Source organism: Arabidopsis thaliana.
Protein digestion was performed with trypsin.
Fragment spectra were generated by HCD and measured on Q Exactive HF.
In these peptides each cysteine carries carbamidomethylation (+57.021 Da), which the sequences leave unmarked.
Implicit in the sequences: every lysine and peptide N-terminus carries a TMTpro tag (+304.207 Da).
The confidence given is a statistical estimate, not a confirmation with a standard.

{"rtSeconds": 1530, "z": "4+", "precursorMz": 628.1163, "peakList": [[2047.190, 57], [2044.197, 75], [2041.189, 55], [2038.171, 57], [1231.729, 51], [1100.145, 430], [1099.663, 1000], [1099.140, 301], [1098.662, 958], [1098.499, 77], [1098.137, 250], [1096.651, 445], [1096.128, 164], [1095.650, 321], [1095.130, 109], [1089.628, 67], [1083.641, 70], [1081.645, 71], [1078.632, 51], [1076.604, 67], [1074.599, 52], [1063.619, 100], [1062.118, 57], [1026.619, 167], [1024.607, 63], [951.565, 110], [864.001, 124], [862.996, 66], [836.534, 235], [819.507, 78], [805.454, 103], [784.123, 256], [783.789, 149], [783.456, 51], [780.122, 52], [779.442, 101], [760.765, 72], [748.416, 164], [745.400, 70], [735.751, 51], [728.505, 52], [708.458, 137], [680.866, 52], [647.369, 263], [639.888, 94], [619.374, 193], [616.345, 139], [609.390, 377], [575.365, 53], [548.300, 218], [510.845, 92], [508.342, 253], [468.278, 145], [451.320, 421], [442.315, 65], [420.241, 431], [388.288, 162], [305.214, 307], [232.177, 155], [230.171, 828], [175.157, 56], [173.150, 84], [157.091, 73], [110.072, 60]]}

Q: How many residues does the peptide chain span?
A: The peptide is 10 residues long.

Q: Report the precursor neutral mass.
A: 2508.436 Da, i.e. (m/z − 1.00728) × 4.

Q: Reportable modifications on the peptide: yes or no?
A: No modification to report.

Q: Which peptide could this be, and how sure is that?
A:
1. YKSEDEEHKK (prob. 0.99)

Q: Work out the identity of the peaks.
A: 110.072 [imm. H] | 305.214 [cleaved tag] | 442.315 [y2^2+] | 451.320 [y1] | 468.278 [b1] | 510.845 [y3^2+] | 575.365 [y4^2+] | 616.345 [b5^2+] | 639.888 [y5^2+] | 680.866 [b6^2+]

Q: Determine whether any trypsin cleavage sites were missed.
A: Missed cleavages: 2; C-terminal to K2 and K9.